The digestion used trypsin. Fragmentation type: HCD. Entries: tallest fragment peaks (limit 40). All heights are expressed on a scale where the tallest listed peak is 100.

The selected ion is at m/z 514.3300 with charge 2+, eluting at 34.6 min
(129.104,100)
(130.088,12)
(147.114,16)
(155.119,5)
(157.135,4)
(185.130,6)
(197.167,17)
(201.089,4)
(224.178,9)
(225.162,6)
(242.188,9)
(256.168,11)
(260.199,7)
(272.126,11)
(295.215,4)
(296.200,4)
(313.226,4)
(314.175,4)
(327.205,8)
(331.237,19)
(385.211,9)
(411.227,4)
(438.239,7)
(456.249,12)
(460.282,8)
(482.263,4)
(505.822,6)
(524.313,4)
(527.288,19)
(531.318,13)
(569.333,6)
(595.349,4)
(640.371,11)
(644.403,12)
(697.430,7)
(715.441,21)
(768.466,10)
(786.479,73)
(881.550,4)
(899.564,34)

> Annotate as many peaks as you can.
y1+ +K: 147.114
y2+ +L: 260.199
y3+ +A: 331.237
y4+ +E: 460.282
y5+ +A: 531.318
y6+ +L: 644.403
y7+ +A: 715.441
y8+ +A: 786.479
y9+ +L: 899.564
b2+ +KL: 242.188
b3+ +A: 313.226
b7+: 697.430
b8+ +A: 768.466
b9+ +L: 881.550
y1-H2O+: 129.104
y1-NH3+: 130.088
b2-H2O+: 224.178
b2-NH3+: 225.162
b3-H2O+: 295.215
b3-NH3+: 296.200
parent-NH3++: 505.822
int LA-CO: 157.135
int LA: 185.130
int AE: 201.089
int LAA: 256.168
int AEA: 272.126
int LAE: 314.175
int AALA: 327.205
int ALAE: 385.211

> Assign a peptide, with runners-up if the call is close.
KLAALAEALK, 90%

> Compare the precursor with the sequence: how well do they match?
Error in ppm: +1.7 (calculated m/z 514.3291).

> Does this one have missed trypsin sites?
1 (after K1).

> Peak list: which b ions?
b2, b3, b7, b8 and b9.